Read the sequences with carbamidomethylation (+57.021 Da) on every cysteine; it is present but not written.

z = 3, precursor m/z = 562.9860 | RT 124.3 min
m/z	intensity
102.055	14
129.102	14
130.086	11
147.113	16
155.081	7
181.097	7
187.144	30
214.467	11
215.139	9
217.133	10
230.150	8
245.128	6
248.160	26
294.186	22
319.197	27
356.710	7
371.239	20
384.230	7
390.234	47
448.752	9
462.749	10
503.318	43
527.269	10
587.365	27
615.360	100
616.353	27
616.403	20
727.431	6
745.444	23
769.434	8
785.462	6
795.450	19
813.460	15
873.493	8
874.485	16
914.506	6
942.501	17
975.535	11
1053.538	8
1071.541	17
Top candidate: TIRPFPTAELLEATK [strong, 85%]; TIRPFPTEALLEATK [very weak, 10%]
PTMs: none; Molecular formula: C77H127N19O23; Mass error: +0.6 ppm; Intensity explained: 56%; Cleavages seen: 8 of 14; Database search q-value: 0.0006
Ion assignments, taking the likeliest candidate:
ion	m/z
y1	147.11
y2	248.16
y3	319.20
y8	874.49
y9	975.54
b2	215.14
b3	371.24
b5	615.36
b6++	356.71
b7	813.46
y1-H2O	129.10
y1-NH3	130.09
y2-H2O	230.15
b7-H2O	795.45
a2	187.14
a5	587.37
a7	785.46
internal PF-CO	217.13
internal PF	245.13
imm. E	102.06

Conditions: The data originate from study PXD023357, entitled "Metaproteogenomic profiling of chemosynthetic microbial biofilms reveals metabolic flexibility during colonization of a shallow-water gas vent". Sample details: organism: microbial mat metagenome (Epsilon- and Gammaproteobacteria); material: filamentous microbial biofilm; setting: shallow-water marine gas vent, about 3 m depth; extract: total protein, Laemmli buffer and urea, in-gel trypsin digest; method: label-free nanoLC-MS/MS, C18, Q Exactive HF, data-dependent acquisition. The peptides result from digestion with trypsin.